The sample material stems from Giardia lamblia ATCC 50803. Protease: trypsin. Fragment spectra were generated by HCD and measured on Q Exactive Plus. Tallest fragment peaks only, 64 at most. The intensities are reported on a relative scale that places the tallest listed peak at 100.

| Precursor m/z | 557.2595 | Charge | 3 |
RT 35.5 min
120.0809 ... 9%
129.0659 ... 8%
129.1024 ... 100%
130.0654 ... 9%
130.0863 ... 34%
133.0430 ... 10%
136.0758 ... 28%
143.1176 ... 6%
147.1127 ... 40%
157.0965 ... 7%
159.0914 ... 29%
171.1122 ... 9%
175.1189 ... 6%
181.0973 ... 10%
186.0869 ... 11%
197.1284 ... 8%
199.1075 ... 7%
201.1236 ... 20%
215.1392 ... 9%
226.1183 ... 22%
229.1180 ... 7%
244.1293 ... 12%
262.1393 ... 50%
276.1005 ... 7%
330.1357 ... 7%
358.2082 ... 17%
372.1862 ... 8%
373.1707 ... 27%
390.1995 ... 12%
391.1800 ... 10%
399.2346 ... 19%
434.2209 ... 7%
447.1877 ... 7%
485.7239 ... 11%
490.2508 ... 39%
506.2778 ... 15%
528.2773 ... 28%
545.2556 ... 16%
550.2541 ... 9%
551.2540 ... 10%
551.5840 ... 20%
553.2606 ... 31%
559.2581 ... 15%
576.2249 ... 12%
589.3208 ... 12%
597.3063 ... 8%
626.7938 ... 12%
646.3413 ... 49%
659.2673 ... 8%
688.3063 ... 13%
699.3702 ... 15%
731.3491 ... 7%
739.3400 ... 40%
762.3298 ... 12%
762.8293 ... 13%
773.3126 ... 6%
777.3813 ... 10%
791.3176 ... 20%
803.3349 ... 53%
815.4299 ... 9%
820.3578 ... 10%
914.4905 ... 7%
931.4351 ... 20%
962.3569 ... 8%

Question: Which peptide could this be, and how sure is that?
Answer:
* RLEEC[Carbamidomethyl]DKWYQDK: confident

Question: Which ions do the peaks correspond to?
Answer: y1-H2O = 129.1024; b6 = 803.3349; y2 = 262.1393; y5 = 739.3400; y1 = 147.1127; y1-NH3 = 130.0863; y4 = 553.2606; immonium W = 159.0914; b4 = 528.2773; immonium Y = 136.0758; y3-NH3 = 373.1707; prec-NH3(3+) = 551.5840; b7 = 931.4351; b3 = 399.2346; b8(2+) = 559.2581; b11(2+) 13C = 762.8293; b5 = 688.3063; y2-H2O = 244.1293; y3 = 390.1995; b11(2+) = 762.3298; prec-H2O(3+) = 551.2540; immonium C(cam) = 133.0430; b8-H2O(2+) = 550.2541; y3-H2O = 372.1862; y6(2+) = 434.2209

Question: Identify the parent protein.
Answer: Ribosomal protein L13a (GL50803_0011247, A8BU75, Giardia intestinalis), residues 157 to 168.

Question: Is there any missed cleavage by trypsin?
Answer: Yes; the enzyme missed 2, after R1 and K7.

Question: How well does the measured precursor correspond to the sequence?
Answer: Theoretical m/z = 557.2595, thus error = 0.0 ppm.